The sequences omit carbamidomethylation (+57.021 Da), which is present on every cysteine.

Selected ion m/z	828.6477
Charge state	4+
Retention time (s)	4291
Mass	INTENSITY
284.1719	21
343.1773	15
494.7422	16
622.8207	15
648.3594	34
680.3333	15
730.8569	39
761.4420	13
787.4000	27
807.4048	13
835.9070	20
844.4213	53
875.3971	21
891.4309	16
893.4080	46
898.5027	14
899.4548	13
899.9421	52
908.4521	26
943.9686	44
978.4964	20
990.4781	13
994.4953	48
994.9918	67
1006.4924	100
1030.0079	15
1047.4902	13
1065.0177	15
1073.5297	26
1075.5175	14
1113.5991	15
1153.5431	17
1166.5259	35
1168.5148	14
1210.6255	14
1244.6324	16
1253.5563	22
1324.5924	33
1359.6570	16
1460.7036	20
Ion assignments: y2 (284.1719), y5 (648.3594), y6 (761.4420), y7 (898.5027), y9 (1113.5991), y10 (1244.6324), y10++ (622.8207), y11 (1359.6570), y11++ (680.3333), y12 (1460.7036), y12++ (730.8569), y13++ (787.4000), y14++ (844.4213), y15++ (908.4521), y16++ (943.9686), y17++ (994.4953), y18++ (1030.0079), y19++ (1073.5297), y20++ (1153.5431), y25+++ (990.4781), b2 (343.1773), b6 (893.4080), b7 (1006.4924), b8 (1166.5259), b9 (1253.5563), b10 (1324.5924), y14-NH3++ (835.9070), y15-NH3++ (899.9421), y19-NH3++ (1065.0177), b6-H2O (875.3971), b7-H2O++ (494.7422), a7 (978.4964), y17++ iso1 (994.9918)
Possible peptides:
- (carb)-LWFRCSLCSATAQNLTDMNTHIHQVHK | high, 99%
Mods: carbamylation on the N-terminus
Formula: C141H219N45O42S3
Calculated monoisotopic mass: 3310.5546 Da
Mass error: +2.1 ppm
Cleavages seen: 18 of 26
Protein: E3 SUMO-protein ligase ZNF451 (ZNF451, Q9Y4E5)
Measured neutral mass: 3310.562 Da

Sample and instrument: organism=Homo sapiens. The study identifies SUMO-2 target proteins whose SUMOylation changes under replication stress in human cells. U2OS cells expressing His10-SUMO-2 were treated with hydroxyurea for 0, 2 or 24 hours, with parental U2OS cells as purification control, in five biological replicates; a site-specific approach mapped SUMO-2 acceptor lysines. Experimental condition: strain: U2OS; treatment: hydroxyurea; time: 24 h; extract: His10-SUMO-2 conjugate purification (denaturing). The proteins underwent trypsin digestion. Peptides were fragmented with HCD.